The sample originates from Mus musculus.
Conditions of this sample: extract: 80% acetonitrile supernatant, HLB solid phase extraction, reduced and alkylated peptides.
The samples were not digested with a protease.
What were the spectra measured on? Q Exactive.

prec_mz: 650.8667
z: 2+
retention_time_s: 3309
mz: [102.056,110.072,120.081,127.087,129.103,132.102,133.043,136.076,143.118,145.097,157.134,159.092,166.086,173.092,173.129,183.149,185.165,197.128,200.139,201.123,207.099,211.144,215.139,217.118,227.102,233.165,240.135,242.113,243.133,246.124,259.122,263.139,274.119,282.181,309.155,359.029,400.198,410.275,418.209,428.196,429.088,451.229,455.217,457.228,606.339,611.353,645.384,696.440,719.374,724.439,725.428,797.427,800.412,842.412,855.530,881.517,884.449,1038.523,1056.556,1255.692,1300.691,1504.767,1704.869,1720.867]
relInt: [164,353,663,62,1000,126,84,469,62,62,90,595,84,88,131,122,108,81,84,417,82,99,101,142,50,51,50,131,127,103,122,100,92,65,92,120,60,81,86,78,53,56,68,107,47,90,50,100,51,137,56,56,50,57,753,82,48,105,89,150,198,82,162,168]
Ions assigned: 132.102 (y1 +L), 855.530 (y8), 173.092 (b2 +AT), 1056.556 (b10), 606.339 (y11-H2O++), 242.113 (b3-H2O), 428.196 (b4-H2O), 145.097 (a2), 282.181 (PLA internal), 410.275 (PLAK internal), 611.353 (PLAKNS internal), 159.092 (imm W)
ID: ATSWPLAKNSIL [90%]
Elemental formula: C60H97N15O17; Bonds covered: 4 of 11; Taxon: Mus musculus; Measured neutral mass: 1299.719 Da